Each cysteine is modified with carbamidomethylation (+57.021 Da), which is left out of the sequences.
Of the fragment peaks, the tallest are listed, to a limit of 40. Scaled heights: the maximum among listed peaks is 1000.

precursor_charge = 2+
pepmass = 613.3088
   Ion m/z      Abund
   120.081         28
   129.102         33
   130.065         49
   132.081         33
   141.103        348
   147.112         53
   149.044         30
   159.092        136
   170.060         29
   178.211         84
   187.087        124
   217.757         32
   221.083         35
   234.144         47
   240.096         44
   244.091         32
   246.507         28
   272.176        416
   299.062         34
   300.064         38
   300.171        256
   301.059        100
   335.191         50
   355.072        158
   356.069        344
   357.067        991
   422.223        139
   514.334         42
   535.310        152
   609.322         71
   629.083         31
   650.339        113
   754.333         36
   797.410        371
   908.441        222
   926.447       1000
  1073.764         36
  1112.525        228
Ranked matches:
  LWEFDLSTSK, 99%
Matched intensity: 54%
Bond coverage: 9 of 9
Observed mass: 1224.603 Da
Fragment assignments: 120.08 imm F, 129.10 y1-18, 147.11 y1, 159.09 imm W, 234.14 y2, 272.18 a2, 300.17 b2, 335.19 y3, 422.22 y4, 535.31 y5, 650.34 y6, 797.41 y7, 908.44 y8-18, 926.45 y8, 1112.53 y9

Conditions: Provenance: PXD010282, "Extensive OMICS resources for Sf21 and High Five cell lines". Species in the dataset: Spodoptera frugiperda and Trichoplusia ni. Sample details: strain: High Five; material: cells; extract: tryptic peptides, high pH reversed-phase prefractionated; method: MaxQuant Andromeda peak list, HCD FTMS. The protease used was trypsin. Fragment m/z values are singly charged equivalents where a charge could be assigned, and as recorded otherwise.